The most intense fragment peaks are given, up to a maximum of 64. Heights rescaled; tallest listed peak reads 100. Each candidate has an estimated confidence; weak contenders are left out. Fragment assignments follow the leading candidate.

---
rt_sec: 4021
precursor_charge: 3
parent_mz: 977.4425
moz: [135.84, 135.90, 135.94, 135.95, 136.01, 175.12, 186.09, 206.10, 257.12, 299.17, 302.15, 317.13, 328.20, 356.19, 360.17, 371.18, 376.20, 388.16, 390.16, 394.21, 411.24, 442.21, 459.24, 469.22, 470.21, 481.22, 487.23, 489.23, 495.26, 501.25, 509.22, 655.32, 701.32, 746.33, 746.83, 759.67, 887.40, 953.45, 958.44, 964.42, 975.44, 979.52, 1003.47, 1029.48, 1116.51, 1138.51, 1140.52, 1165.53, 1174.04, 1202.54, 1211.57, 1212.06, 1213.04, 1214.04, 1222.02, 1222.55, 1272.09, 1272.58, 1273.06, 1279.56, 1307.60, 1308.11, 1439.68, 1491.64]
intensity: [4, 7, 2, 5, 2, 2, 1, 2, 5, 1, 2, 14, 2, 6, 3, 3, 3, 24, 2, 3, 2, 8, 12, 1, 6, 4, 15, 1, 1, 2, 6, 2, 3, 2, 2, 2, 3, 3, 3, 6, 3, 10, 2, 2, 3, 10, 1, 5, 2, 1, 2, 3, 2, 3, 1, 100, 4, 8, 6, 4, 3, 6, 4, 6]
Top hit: no confident match
Observed mass: 2929.306 Da

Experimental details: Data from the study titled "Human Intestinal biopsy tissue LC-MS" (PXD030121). The sample is from Homo sapiens. The digesting enzyme was trypsin. Fragment spectra were generated by HCD and measured on Orbitrap Exploris 480.